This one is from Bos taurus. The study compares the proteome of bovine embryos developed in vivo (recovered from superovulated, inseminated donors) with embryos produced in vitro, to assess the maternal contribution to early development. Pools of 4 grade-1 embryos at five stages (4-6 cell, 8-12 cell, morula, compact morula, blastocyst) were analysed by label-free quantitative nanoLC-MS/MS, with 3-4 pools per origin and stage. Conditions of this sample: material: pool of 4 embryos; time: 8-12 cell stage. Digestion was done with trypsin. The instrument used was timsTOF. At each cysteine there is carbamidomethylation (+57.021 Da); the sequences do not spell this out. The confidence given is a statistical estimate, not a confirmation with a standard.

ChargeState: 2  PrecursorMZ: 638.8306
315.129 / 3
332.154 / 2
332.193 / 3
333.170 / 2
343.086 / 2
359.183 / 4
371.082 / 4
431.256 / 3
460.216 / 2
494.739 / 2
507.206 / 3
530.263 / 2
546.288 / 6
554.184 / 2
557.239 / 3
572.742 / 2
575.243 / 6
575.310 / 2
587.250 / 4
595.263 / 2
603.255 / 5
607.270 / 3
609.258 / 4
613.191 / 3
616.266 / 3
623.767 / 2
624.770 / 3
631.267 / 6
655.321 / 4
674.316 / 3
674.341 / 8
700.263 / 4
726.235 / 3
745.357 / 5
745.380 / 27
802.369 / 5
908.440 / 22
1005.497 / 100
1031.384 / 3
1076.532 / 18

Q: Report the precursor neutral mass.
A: With 1.00728 as the proton mass, (m/z − 1.00728) × 2 = 1275.647 Da.

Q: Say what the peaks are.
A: 332.193 [y3], 431.256 [y4], 546.288 [y5], 674.341 [y6], 745.380 [y7], 908.440 [y8], 1005.497 [y9], 1076.532 [y10], 494.739 [y9-17^2+], 530.263 [y10-17^2+], 315.129 [int AQD], 460.216 [int PYAQ], 575.243 [int PYAQD], 674.316 [int PYAQDV]

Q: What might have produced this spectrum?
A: SLAPYAQDVQGK
ID confidence: 0.99
Not ruled out: none

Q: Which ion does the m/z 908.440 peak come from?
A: Assignment for m/z 908.440: y8, i.e. the last 8 residues (YAQDVQGK), charge 1+.

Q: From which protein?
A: Apolipoprotein A-IV (APOA4, Q32PJ2), residues 222 to 233.

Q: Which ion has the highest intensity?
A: The ion observed at m/z 1005.497 is y9. It represents the last 9 residues (PYAQDVQGK), charge 1+.

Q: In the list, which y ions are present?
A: y3, y4, y5, y6, y7, y8, y9 and y10.